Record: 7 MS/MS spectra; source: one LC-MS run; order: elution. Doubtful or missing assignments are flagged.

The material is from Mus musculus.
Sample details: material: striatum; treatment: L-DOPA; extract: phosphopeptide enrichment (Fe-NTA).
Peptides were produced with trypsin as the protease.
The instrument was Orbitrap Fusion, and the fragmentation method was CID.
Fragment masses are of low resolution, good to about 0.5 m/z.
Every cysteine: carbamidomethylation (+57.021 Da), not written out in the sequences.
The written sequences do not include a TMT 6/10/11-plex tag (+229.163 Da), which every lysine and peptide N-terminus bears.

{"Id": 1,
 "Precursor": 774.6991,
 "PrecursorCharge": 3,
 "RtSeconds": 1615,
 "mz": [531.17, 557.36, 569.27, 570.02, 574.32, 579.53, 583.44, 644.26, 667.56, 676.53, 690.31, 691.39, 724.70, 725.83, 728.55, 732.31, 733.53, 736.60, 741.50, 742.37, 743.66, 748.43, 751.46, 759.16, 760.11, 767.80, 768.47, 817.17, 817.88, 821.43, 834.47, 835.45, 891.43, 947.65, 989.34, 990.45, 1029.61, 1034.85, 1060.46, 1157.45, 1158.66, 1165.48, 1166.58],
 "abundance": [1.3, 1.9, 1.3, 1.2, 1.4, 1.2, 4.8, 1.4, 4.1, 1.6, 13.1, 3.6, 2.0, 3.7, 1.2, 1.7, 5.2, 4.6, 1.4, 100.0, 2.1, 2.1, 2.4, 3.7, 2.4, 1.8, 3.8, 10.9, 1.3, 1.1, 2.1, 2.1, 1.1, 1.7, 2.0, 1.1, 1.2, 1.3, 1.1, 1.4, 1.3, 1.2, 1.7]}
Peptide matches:
* GSNSDSPPGHPAPAPS[+79.9663]PERR	high, 90%
Precursor mass error: +0.1 ppm
Share of listed intensity explained: 65%
Taxon: Mus musculus
Measured neutral mass: 2321.075 Da
Residues whose order the peaks leave open: G1-D5, S6-A12, P13-A14, P15-R20
Annotated peaks:
690.31 → b5+
691.39 → b5+ 13C
742.37 → prec-H3PO4+++
751.46 → b14++
817.17 → y15++
834.47 → b16-H3PO4++
989.34 → y8+
990.45 → y8+ 13C

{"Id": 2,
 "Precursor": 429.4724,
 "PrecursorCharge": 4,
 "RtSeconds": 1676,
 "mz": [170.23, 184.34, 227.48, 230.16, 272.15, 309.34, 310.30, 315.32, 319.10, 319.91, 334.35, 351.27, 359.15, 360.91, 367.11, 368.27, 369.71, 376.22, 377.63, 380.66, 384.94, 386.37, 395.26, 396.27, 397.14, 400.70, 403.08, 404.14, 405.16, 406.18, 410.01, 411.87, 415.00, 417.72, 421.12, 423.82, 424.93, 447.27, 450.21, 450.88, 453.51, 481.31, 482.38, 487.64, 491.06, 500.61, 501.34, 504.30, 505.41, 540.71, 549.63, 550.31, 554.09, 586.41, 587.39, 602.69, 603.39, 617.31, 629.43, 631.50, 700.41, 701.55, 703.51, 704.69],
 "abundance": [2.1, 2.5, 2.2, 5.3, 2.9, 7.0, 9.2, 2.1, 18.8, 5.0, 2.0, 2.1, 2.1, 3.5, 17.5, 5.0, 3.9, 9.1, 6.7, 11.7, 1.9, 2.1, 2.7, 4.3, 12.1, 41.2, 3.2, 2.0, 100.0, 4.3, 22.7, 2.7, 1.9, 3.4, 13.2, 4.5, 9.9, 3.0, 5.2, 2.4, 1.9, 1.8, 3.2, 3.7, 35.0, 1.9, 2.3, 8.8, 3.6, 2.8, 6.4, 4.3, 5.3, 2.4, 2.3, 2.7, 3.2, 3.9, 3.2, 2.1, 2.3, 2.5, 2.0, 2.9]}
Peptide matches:
* HSGGS[+79.9663]PEHLQK	high, 90%
* HS[+79.9663]GGSPEHLQK	very low, 5%
Too few site-determining ions to place the modification firmly.
Precursor mass error: -0.0 ppm
Share of listed intensity explained: 46%
Taxon: Mus musculus
Measured neutral mass: 1713.860 Da
Residues whose order the peaks leave open: G3-S5, P6-H8
Annotated peaks for the leading candidate:
319.10 → b5-H3PO4++
367.11 → b1+
376.22 → y1+
405.16 → prec-H3PO4++++
421.12 → y9+++
424.93 → prec-H2O++++
491.06 → y6++
504.30 → y2+
505.41 → y2+ 13C
617.31 → y3+

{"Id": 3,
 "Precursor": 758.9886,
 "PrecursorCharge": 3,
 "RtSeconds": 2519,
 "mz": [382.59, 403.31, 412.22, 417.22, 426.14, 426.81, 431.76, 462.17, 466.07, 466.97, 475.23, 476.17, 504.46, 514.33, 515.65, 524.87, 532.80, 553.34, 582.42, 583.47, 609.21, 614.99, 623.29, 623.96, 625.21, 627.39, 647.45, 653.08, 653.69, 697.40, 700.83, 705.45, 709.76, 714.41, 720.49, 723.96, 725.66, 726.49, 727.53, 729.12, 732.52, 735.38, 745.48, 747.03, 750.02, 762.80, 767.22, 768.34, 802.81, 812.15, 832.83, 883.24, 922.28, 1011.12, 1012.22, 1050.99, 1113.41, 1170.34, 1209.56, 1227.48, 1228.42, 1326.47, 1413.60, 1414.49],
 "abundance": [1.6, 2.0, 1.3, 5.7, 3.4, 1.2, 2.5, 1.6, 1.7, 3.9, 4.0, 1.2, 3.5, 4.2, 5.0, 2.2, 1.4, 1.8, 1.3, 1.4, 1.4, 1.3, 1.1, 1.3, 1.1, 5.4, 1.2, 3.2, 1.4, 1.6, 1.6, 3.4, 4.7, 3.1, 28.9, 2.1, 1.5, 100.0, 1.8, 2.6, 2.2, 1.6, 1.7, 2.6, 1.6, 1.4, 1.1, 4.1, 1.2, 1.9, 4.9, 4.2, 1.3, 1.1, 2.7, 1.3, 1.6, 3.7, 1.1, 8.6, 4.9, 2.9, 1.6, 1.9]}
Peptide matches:
* S[+79.9663]QSLHSVGGTEDDSSCGSR	low, 55%
* SQS[+79.9663]LHSVGGTEDDSSCGSR	low, 40%
Too few site-determining ions to place the modification firmly.
Taxon: Mus musculus
Measured neutral mass: 2273.944 Da
Annotated peaks for the leading candidate:
426.14 → b6-H3PO4++
431.76 → b5++
475.23 → b6++
504.46 → b8-H3PO4++
514.33 → b3-H3PO4+
627.39 → b4-H3PO4+
653.08 → y6+
705.45 → b12-H3PO4++
726.49 → prec-H3PO4+++
768.34 → y7+
883.24 → y8+
1012.22 → y9+
1170.34 → y11+
1227.48 → y12+
1228.42 → y12+ 13C
1326.47 → y13+

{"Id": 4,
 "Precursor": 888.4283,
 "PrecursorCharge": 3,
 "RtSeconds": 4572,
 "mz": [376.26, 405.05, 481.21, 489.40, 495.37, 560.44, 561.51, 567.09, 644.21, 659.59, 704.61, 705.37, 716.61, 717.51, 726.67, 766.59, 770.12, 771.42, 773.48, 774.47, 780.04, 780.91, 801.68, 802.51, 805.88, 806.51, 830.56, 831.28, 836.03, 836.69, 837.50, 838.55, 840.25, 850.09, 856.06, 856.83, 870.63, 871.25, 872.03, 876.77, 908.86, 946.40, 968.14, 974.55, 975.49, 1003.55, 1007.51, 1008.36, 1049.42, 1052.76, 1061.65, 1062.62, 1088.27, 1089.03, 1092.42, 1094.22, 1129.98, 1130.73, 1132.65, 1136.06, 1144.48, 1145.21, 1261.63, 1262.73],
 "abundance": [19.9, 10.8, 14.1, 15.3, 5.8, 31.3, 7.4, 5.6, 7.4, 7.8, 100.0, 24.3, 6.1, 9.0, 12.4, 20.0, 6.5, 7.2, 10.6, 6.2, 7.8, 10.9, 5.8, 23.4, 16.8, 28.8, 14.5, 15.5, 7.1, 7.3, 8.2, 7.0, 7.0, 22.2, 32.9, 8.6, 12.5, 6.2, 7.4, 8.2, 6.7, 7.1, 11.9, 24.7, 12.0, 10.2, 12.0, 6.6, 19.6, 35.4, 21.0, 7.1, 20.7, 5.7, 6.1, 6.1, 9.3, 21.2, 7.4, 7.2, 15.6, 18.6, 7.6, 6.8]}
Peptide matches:
* NHPGSDTS[+79.9663]PEAEASSGGGGVALK	high, 85%
* NHPGSDT[+79.9663]SPEAEASSGGGGVALK	very low, 10%
Too few site-determining ions to place the modification firmly.
Precursor mass error: -0.4 ppm
Share of listed intensity explained: 45%
Taxon: Mus musculus
Measured neutral mass: 2662.263 Da
Residues whose order the peaks leave open: N1-H2, P3-D6, T7-S8, P9-A11, S14-G16
Annotated peaks for the leading candidate:
376.26 → y1+
481.21 → b2+
489.40 → y2+
560.44 → y3+
561.51 → y3+ 13C
567.09 → y11++
659.59 → y4+
716.61 → y5+
717.51 → b12-H3PO4++
766.59 → b12++
773.48 → y6+
774.47 → y6+ 13C
780.04 → y15++
830.56 → y7+
837.50 → b6+
840.25 → b15-H3PO4++
856.06 → prec-H3PO4+++
870.63 → y8-NH3+
974.55 → y9+ or b18++
1007.51 → b8-H3PO4+
1008.36 → b8-H3PO4+ 13C
1052.76 → b20++
1061.65 → y10+
1062.62 → y10+ 13C
1088.27 → b21++
1132.65 → y11+
1144.48 → b22++
1261.63 → y12+
1262.73 → y12+ 13C

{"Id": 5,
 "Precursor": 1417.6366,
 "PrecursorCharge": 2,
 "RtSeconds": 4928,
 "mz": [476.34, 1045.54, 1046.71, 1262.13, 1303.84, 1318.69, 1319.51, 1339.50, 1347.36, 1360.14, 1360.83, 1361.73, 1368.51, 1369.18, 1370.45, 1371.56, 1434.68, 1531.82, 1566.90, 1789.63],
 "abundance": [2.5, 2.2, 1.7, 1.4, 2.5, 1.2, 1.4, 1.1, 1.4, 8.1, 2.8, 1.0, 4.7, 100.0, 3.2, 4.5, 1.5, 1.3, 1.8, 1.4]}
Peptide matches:
* EGEEPTVYS[+79.9663]DDEEPKDETAR	very low, 35%
* EGEEPT[+79.9663]VYSDDEEPKDETAR	very low, 20%
* something unlisted	low, 45%
Too few site-determining ions to place the modification firmly.
Measured neutral mass: 2833.259 Da
Annotated peaks for the leading candidate:
476.34 → y4+
1045.54 → y7+
1046.71 → y7+ 13C
1303.84 → y9+
1318.69 → b10-H3PO4+
1531.82 → b11+

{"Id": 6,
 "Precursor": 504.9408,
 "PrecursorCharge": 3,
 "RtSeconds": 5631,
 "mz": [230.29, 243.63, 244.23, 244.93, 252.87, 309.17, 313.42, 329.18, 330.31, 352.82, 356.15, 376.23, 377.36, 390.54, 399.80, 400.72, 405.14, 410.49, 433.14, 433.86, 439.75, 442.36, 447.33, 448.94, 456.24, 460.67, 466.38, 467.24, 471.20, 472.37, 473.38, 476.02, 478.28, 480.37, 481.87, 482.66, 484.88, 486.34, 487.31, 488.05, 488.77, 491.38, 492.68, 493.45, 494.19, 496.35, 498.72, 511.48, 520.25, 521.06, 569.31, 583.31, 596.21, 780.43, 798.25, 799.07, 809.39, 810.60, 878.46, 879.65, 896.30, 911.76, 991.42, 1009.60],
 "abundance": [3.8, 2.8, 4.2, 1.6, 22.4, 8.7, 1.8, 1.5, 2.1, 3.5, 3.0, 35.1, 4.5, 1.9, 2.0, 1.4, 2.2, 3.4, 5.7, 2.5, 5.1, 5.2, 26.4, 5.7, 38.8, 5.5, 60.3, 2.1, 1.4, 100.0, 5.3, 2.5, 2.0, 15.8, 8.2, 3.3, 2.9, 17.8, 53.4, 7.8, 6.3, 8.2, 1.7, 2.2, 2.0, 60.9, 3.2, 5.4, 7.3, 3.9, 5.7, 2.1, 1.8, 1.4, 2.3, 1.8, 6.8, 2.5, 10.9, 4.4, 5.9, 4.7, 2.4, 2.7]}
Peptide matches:
* S[+79.9663]PSIDSIQK	moderate, 70%
* SPS[+79.9663]IDSIQK	very low, 25%
Too few site-determining ions to place the modification firmly.
Measured neutral mass: 1511.801 Da
Annotated peaks for the leading candidate:
252.87 → y2++
309.17 → y3++
352.82 → y4++
356.15 → b5-H3PO4++
376.23 → y1+
377.36 → y1+ 13C
399.80 → b6-H3PO4++
405.14 → b5++
410.49 → y5++
456.24 → b7-H3PO4++
466.38 → a2+ or y6++
472.37 → prec-H3PO4+++
486.34 → y2-H2O+
487.31 → y2-NH3+
494.19 → b2+
496.35 → b7-H2O++
520.25 → b8-H3PO4++
569.31 → b8++
809.39 → b5+
878.46 → b6-H2O+
879.65 → b6-H2O+ 13C
896.30 → b6+
1009.60 → b7+

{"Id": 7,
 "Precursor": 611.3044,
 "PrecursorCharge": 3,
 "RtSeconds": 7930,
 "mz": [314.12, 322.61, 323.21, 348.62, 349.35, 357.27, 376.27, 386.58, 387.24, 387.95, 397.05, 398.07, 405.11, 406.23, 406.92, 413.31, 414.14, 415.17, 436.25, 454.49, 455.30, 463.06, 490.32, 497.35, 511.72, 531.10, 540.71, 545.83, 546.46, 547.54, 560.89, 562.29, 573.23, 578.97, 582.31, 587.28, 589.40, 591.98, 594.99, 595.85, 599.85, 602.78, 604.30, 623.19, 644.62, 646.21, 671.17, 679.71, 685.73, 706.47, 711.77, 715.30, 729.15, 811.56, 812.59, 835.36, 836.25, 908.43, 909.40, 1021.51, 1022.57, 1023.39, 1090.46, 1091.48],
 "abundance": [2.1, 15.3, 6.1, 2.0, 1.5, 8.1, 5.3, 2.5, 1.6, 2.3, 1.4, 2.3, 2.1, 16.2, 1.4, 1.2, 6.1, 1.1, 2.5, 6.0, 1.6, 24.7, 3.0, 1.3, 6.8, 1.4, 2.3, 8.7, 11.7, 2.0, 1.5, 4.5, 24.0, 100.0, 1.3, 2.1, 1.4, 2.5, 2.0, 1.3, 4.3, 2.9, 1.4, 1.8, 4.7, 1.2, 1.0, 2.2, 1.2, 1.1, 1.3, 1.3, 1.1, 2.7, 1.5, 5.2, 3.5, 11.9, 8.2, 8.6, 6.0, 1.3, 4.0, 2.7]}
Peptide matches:
* LDSS[+79.9663]PVLS[+79.9663]PGNK	low, 55%
* LDS[+79.9663]SPVLS[+79.9663]PGNK	low, 45%
Too few site-determining ions to place the modification firmly.
Taxon: Mus musculus
Measured neutral mass: 1830.891 Da
Annotated peaks for the leading candidate:
322.61 → y4++
357.27 → y5-H3PO4++
376.27 → y1+
406.23 → y5++ or b6-H3PO4++
463.06 → y6++
490.32 → y2+
545.83 → b8-H3PO4++
578.97 → prec-H3PO4+++
908.43 → b6+
909.40 → b6+ 13C
1021.51 → b7+
1090.46 → b8-H3PO4+
1091.48 → b8-H3PO4+ 13C